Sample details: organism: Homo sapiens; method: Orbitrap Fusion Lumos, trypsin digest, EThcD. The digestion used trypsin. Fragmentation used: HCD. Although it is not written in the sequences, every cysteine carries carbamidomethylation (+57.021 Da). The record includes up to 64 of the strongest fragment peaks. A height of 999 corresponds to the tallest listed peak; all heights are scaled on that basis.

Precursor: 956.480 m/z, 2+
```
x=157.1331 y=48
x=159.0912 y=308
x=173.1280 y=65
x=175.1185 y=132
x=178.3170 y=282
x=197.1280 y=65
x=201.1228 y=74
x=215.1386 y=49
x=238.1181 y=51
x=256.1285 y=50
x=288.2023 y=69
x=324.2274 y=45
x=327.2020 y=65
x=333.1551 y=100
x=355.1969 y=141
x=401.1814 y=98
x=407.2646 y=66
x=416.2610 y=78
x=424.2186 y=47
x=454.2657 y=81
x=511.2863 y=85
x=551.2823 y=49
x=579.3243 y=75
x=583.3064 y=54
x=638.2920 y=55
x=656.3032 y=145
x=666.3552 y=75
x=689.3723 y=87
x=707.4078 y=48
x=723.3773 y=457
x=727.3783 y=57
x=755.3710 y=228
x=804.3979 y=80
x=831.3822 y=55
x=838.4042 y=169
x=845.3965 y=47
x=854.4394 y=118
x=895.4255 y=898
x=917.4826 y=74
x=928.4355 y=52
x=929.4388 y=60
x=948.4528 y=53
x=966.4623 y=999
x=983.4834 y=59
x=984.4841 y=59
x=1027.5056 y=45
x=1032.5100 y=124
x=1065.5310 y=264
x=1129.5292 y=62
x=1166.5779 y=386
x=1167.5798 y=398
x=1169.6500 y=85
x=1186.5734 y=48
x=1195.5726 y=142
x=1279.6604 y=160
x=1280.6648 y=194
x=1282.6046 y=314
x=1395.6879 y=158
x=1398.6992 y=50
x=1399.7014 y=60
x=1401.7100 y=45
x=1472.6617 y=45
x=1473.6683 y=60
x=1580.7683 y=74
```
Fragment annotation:
175.1185 → y1
288.2023 → y2
689.3723 → y5
804.3979 → y6
917.4826 → y7
1032.5100 → y8
1195.5726 → y9
1282.6046 → y10
1395.6879 → y11
1580.7683 → y13
157.1331 → a2
159.0912 → immonium W
Top hit: AIFGQLSYDIDNWTLR, 0.99
Intensity explained: 18%
Cleavages seen: 10 of 15
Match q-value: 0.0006
Observed mass: 1910.945 Da
Order taken from the database: A1-F3, G4-Q5, N12-T14
Probably co-isolated: VDWPSAVVEGGSSGSGLLTVAGDGSYQLR [z=3] - b3 401.1814, y3 416.2610, y4 579.3243, b6 656.3032, y5 666.3552, y6 723.3773, b7 755.3710, y7 838.4042, b8 854.4394, y8 895.4255, y9 966.4623, b9 983.4834, y10 1065.5310, y11 1166.5779, y12 1279.6604, b16 1472.6617